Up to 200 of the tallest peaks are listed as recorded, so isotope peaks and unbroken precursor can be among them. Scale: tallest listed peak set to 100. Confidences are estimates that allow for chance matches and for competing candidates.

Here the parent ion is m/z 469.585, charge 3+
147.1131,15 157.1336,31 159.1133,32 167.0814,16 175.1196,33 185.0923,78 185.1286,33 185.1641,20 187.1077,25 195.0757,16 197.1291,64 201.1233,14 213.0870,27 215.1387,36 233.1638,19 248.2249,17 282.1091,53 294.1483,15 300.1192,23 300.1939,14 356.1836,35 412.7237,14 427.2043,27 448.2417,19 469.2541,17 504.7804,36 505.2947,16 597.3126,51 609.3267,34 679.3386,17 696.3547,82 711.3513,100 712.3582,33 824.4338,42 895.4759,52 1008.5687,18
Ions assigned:
175.1196 → y1
427.2043 → y3
597.3126 → y5
711.3513 → y6
356.1836 → y6^2+
824.4338 → y7
412.7237 → y7^2+
895.4759 → y8
448.2417 → y8^2+
1008.5687 → y9
504.7804 → y9^2+
213.0870 → b2
300.1192 → b3
195.0757 → b2-H2O
282.1091 → b3-H2O
185.0923 → a2
157.1336 → internal LA-CO
159.1133 → internal SV-CO
185.1286 → internal LA
187.1077 → internal SV
300.1939 → internal SVL
712.3582 → y6 13C
Proposed peptide: DPSVLAINGLHDR (confidence 99%)
Modified residues: none
Molecular formula: C60H99N19O20
Calculated mass: 1405.7314 Da
Explained intensity: 68%
Cleavages seen: 9 of 12
From protein: Beta-galactosidase (RvY_11680-1, A0A1D1VL89)
Measured neutral mass: 1405.733 Da
Order not fixed by the main ion series: D1-P2, G9-L10, H11-D12

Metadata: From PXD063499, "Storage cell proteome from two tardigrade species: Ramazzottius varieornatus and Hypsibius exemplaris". The study's record names Ramazzottius varieornatus and Hypsibius exemplaris. Storage cells from 100 starved adults per replicate isolated in HBSS, filtered (35 µm), processed with iST kit (lysis, trypsin digestion); nanoLC C18 120 min gradient, Orbitrap Exploris 480 with FAIMS (CV -45/-60), DDA HCD. Sample details: material: storage cells; treatment: starved 48 h. The digesting enzyme was trypsin. Mass spectrometer Orbitrap Exploris 480, fragmentation HCD.